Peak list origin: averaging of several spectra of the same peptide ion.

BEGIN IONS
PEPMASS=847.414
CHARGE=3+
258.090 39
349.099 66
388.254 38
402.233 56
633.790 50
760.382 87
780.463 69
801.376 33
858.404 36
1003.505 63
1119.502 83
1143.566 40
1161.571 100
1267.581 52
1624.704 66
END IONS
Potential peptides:
- N[Deamidated]RELSAEGFNFIGTGVSGGEEGALK [strong, 90%]
Modifications: deamidation on N1
Molecular formula: C109H170N30O40
Theoretical neutral mass: 2539.2191 Da
Matched intensity: 56%
Bonds covered: 7 of 24
Protein: 6-phosphogluconate dehydrogenase, decarboxylating (gnd, P00350)
Protein's organism: Escherichia coli
Order taken from the database: N1-E7, G8-N10, G13-T14, G15-S17, G18-E21, G22-K25
Ions assigned:
  388.254 y4+
  633.790 b11++
  760.382 y8+
  801.376 b7+
  1003.505 y11+
  1119.502 b10+
  1143.566 y13-H2O+
  1161.571 y13+

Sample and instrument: The biological material was derived from Escherichia coli. The data were collected using HCD fragmentation.